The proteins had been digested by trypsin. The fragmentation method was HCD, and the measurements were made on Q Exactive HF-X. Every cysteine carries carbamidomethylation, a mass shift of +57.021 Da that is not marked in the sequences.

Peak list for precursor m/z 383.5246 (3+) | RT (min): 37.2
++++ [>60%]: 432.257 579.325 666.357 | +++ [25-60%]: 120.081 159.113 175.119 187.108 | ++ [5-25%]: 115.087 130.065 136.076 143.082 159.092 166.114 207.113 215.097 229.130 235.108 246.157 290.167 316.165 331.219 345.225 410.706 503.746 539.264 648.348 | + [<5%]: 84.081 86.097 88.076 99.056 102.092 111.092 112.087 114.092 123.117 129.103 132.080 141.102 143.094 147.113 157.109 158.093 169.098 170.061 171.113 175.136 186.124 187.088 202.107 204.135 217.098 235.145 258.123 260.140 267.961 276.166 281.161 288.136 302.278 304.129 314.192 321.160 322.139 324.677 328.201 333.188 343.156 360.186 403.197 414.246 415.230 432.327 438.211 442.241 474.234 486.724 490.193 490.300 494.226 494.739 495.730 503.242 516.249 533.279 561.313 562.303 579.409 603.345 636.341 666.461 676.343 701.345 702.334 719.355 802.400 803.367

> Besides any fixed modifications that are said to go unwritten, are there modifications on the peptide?
None to report.

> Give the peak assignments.
175.119 = y1 +R; 331.219 = y2 +R; 166.114 = y2 2+; 533.279 = y4 +SD; 719.355 = y5 +W; 360.186 = y5 2+; 410.706 = y6 2+ +T; 503.746 = y7 2+ +W; 539.264 = y8 2+ +A; 143.082 = b2 +AA; 157.109 = y1-H2O; 158.093 = y1-NH3; 314.192 = y2-NH3; 516.249 = y4-NH3; 701.345 = y5-H2O; 702.334 = y5-NH3; 802.400 = y6-H2O; 494.739 = y7-H2O 2+; 115.087 = a2; 490.193 = internal-TWSD; 112.087 = imm R-NH3; 159.092 = imm W

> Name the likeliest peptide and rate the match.
AAWTWSDRR - high

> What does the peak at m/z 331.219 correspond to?
m/z 331.219, ion y2, the last 2 residues (RR), charge 1+.

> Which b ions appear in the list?
b2.

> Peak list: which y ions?
y1, y2, y4, y5, y6, y7 and y8.

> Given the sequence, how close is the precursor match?
The calculated value is m/z 383.5247, and the resulting error is -0.3 ppm.